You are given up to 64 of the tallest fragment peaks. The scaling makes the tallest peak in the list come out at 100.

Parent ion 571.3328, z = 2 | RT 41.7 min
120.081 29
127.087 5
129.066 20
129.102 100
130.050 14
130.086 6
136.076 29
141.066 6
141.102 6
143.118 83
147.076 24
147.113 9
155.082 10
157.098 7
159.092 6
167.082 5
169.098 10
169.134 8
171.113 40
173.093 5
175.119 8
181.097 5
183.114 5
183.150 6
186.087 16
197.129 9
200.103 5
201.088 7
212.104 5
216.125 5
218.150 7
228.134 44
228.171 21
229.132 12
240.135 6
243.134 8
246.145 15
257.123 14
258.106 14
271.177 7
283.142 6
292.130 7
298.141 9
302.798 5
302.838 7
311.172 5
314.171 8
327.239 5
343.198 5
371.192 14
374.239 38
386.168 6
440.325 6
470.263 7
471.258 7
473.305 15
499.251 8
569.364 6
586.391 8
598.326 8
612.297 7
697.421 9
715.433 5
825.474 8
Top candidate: AVGAGAELVKVQ 0.99
PTMs: none | Elemental formula: C50H88N14O16 | Matched intensity: 49% | Backbone bonds with an ion: 8 of 11 | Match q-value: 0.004 | Neutral mass: 1140.651 Da | Termini: one end was not made by the enzyme
Annotated peaks:
129.066 → y1-H2O
130.050 → y1-NH3
143.118 → a2
147.076 → y1
171.113 → b2
186.087 → internal GAG
200.103 → internal AGA
228.134 → b3
246.145 → y2
257.123 → internal GAGA
258.106 → internal GAE
314.171 → internal AEL
327.239 → internal VKV
371.192 → internal GAEL
374.239 → y3
440.325 → internal LVKV
473.305 → y4
569.364 → y5-NH3
586.391 → y5
697.421 → y6-H2O
715.433 → y6
825.474 → y8-H2O

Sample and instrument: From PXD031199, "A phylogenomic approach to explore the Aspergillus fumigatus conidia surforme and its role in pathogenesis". Enzyme used for proteolysis: trypsin. The mass spectrometer used for acquisition was Q Exactive HF.